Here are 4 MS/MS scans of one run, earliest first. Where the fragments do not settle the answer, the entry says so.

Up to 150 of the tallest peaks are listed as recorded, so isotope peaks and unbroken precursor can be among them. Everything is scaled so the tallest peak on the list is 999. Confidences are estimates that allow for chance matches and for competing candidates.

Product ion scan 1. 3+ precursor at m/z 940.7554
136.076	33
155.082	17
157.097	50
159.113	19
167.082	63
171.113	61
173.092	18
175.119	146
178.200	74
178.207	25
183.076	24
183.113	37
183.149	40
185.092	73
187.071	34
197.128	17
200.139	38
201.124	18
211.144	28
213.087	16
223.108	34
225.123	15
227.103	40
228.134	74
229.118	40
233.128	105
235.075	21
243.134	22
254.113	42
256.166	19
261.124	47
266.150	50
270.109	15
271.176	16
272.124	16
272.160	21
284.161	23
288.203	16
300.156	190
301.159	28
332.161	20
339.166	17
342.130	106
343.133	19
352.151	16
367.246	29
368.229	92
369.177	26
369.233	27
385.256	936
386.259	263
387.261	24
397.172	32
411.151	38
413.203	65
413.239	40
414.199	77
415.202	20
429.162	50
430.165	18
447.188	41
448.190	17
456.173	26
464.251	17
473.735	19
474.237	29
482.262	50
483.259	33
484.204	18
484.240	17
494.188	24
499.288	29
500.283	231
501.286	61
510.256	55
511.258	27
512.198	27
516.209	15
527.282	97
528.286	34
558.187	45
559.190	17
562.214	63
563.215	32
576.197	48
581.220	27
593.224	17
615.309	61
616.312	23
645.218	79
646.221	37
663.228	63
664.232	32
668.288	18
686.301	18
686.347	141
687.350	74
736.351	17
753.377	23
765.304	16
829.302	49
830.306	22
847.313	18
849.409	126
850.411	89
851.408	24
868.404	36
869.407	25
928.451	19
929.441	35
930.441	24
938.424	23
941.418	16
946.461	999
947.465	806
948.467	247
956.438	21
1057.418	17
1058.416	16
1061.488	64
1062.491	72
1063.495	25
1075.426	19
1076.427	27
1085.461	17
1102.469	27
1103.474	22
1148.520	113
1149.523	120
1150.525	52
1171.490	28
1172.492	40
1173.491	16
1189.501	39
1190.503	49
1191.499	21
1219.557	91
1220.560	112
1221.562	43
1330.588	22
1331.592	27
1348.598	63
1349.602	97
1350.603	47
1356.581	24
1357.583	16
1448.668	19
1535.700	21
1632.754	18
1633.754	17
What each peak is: Imm-Y 136.076; SP-CO internal 157.097; SP-H2O internal 167.082; b2 171.113; y1 175.119; PI-CO internal 183.149; SP internal 185.092; GE internal 187.071; LN-CO internal 200.139; VE-CO internal 201.124; PI internal 211.144; DP internal 213.087; EL-H2O internal 225.123; PE internal 227.103; LN internal 228.134; VE internal 229.118; PY-CO internal 233.128; SM(ox) internal 235.075; EL internal 243.134; SPS-H2O internal 254.113; PY internal 261.124; PSV-H2O internal 266.150; y2-NH3 271.176; SPS internal 272.124; a3 272.160; PSV internal 284.161; y2 288.203; b3 300.156; b3 isotope 301.159; PYA internal 332.161; PED internal 342.130; PED internal isotope 343.133; y3-H2O 367.246; y3-NH3 368.229; y3-NH3 isotope 369.233; y3 385.256; y3 isotope 386.259; y3 2nd isotope 387.261; PSVE internal 413.203; b4 413.239; GELN internal 414.199; GELN internal isotope 415.202; PEDS internal 429.162; PEDS internal isotope 430.165; DPYA internal 447.188; DPYA internal isotope 448.190; NPED internal 456.173; y8++ 473.735; y4-NH3 483.259; PSVEA internal 484.240; a5 499.288; y4 500.283; y4 isotope 501.286; b5-NH3 510.256; b5-NH3 isotope 511.258; b5 527.282; b5 isotope 528.286; PYADD internal 562.214; PYADD internal isotope 563.215; PEDSM(ox) internal 576.197; y5 615.309; y5 isotope 616.312; PEDSM(ox)S internal 663.228; PEDSM(ox)S internal isotope 664.232; y6 686.347; y6 isotope 687.350; b7-NH3 736.351; b7 753.377; y7 849.409; y7 isotope 850.411; y7 2nd isotope 851.408; b8 868.404; b8 isotope 869.407; y8-H2O 928.451; y8-NH3 929.441; y8-NH3 isotope 930.441; y8 946.461; y8 isotope 947.465; y8 2nd isotope 948.467; y9 1061.488; y9 isotope 1062.491; y9 2nd isotope 1063.495; b10 1102.469; b10 isotope 1103.474; y10 1148.520; y10 isotope 1149.523; y10 2nd isotope 1150.525; b11-H2O 1171.490; b11-H2O isotope 1172.492; b11-H2O 2nd isotope 1173.491; b11 1189.501; b11 isotope 1190.503; b11 2nd isotope 1191.499; y11 1219.557; y11 isotope 1220.560; y11 2nd isotope 1221.562; y12-H2O 1330.588; y12-H2O isotope 1331.592; y12 1348.598; y12 isotope 1349.602; y12 2nd isotope 1350.603
Likeliest peptide: IGELNPEDSM(ox)SPSVEASDPYADDPIR
Match confidence: 99%
Other contenders: none found
Formula: C118H182N30O48S

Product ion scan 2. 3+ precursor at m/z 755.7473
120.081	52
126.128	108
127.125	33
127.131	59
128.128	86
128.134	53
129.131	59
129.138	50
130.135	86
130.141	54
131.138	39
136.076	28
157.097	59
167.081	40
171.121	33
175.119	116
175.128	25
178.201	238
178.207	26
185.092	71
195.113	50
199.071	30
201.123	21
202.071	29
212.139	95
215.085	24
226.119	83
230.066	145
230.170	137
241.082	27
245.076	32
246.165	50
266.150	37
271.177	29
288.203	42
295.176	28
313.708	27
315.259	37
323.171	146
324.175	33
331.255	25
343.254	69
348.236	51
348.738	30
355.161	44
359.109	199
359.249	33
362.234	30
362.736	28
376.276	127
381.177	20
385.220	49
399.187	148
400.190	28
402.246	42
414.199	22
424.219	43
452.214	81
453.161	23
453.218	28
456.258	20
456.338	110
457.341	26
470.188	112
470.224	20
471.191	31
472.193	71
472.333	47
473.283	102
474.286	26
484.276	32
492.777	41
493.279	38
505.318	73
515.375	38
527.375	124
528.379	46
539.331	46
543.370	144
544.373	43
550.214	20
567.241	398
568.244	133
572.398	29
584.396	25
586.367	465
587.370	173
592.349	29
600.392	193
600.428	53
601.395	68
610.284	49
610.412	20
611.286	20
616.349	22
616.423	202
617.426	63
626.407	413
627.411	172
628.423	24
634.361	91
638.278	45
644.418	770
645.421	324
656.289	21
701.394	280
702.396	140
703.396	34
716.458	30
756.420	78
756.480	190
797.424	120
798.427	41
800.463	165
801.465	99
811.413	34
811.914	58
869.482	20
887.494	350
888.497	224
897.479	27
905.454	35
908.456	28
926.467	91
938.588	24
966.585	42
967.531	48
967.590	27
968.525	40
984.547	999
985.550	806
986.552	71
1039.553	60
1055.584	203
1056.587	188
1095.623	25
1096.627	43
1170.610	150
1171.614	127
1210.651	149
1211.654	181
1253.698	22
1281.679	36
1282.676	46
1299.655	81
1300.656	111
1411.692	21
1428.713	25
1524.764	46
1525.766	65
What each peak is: -
Likeliest peptide: no reliable match

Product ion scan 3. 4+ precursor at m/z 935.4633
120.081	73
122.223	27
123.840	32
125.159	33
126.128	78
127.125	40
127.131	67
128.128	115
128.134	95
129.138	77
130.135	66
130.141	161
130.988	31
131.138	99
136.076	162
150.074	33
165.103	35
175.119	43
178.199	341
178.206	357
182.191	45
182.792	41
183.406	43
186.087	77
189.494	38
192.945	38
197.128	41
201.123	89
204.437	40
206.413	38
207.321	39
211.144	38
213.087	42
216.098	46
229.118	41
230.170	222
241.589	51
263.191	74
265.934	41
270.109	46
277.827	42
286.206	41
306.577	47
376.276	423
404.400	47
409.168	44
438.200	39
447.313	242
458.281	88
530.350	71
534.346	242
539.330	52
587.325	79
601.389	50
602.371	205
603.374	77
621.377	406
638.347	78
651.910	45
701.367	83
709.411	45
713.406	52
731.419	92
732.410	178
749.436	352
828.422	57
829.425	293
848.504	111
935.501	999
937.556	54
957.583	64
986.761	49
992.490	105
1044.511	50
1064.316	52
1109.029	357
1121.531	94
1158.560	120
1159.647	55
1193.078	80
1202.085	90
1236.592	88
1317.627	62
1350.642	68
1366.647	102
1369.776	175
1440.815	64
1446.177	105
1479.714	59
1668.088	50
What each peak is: reporter 126.128; reporter 127.125; reporter 127.131; reporter 128.128; reporter 128.134; reporter 129.138; reporter 130.135; reporter 130.141; reporter 131.138; Imm-Y 136.076; GQ internal 186.087; EV-CO internal 201.123; QS internal 216.098; EV internal 229.118; whole tag 230.170; y1 376.276; y2 447.313; b2 458.281; y3 534.346; b3 587.325; y4 621.377; b4 701.367; y5-H2O 731.419; y5-NH3 732.410; y5 749.436; b5 829.425; y6 848.504; b6 992.490; b15++ 1044.511; b16++ 1109.029; b7 1121.531; b17++ 1158.560; b18-H2O++ 1193.078; b18++ 1202.085; b19-H2O++ 1236.592; b21++ 1317.627; b9 1350.642; b23++ 1446.177
Likeliest peptide: (tmt)-DIENQYETQITQIEH(ox)EVSSSGQEVQSSAK(tmt)
Match confidence: 55%
Other contenders: other (45%)

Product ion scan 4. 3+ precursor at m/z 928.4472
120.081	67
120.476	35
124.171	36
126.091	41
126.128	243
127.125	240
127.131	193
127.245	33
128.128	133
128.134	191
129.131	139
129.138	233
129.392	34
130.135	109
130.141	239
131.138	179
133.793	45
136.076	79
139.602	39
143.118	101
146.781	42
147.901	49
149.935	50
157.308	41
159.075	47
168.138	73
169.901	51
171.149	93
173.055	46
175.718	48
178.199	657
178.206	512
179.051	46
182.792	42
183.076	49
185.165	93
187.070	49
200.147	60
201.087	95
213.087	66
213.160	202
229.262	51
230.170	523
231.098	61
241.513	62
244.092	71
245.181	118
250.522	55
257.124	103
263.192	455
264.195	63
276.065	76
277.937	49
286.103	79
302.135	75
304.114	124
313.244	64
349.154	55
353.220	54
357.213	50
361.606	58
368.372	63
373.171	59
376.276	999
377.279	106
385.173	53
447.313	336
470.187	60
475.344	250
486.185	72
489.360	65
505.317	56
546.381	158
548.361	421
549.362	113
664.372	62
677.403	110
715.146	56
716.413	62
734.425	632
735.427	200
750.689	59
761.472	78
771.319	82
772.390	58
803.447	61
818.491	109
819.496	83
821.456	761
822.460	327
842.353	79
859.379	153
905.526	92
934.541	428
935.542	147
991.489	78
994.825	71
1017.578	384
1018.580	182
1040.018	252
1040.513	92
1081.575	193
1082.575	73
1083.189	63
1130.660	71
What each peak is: reporter 126.128; reporter 127.125; reporter 127.131; reporter 128.128; reporter 128.134; reporter 129.131; reporter 129.138; reporter 130.135; reporter 130.141; reporter 131.138; b2-H2O 183.076; b2 201.087; whole tag 230.170; DGA internal 244.092; ANA internal 257.124; TSD-H2O internal 286.103; b3 302.135; TSD internal 304.114; SDVA internal 373.171; y1 376.276; y1 isotope 377.279; y2 447.313; b5-H2O 486.185; y3 548.361; y3 isotope 549.362; y4 677.403; y5-H2O 716.413; y5 734.425; y5 isotope 735.427; b8-NH3 771.319; y6-H2O 803.447; y6 821.456; y6 isotope 822.460; b9-NH3 842.353; b9 859.379; y7 934.541; y7 isotope 935.542; y8-CH4SO 1017.578; y8-CH4SO isotope 1018.580; y8 1081.575; y8 isotope 1082.575; y9-CH4SO 1130.660
Likeliest peptide: AETSDVANAVLDGADC(cam)IM(ox)LSGETAK(tmt)
Match confidence: 90%
Other contenders: none found
Formula: C111[13C]4H192N29[15N]O45S2

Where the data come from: The sample was obtained from Mus musculus. Liver lysed in 8 M urea/TEAB, digested with LysC and trypsin, TMT 10-plex labelled, basic pH reverse-phase fractionation into 24 fractions, each run 2 h on Easy nLC 1200 with Orbitrap Fusion Lumos, HCD MS2. Conditions of this sample: run type: fraction series; material: liver; genotype: Hlcs floxed; time: 24 h fasted; tmt mix: eGFP-injected control and iCre-injected Hlcs liver knockout; fraction: 22. Digested with trypsin. Spectra from Orbitrap Fusion Lumos, fragmentation method HCD.